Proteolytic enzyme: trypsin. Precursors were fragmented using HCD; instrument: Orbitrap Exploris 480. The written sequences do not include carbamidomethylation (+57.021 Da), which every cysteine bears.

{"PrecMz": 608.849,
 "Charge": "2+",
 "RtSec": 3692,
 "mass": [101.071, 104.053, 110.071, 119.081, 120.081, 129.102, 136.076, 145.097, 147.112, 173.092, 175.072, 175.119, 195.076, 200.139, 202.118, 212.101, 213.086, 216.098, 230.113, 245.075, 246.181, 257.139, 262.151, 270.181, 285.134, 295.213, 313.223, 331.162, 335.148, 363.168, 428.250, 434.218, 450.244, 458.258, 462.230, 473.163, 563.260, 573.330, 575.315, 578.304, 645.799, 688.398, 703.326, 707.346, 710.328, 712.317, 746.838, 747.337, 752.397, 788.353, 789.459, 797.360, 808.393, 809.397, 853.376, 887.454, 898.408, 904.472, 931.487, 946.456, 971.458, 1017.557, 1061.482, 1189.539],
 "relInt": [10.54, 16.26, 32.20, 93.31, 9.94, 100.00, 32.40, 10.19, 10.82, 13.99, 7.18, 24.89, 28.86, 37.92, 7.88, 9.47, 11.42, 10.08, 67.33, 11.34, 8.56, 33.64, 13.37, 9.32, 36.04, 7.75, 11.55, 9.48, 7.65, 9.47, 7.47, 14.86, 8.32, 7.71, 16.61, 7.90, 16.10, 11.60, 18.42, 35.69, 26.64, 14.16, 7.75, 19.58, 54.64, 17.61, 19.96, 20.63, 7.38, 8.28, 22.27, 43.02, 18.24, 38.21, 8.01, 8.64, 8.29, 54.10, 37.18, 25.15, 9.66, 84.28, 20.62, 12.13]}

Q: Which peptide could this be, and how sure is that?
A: AKLDTLLAESR (near certain)

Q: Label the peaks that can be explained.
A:
175.119  y1
200.139  b2
262.151  y2
295.213  b3-H2O
313.223  b3
428.250  b4
458.258  int KLDT
462.230  y4
573.330  y10++
575.315  y5
688.398  y6
887.454  y8-NH3
904.472  y8
1017.557  y9
Looks chimeric with: TQTAMTQDHVFEVCR, charge 3, m/z 608.28; its peaks: b2 230.113, b3 331.162, y2 335.148, y3 434.218, y4 563.260, y5 710.328, y6 809.397, y7 946.456, y8 1061.482, y9 1189.539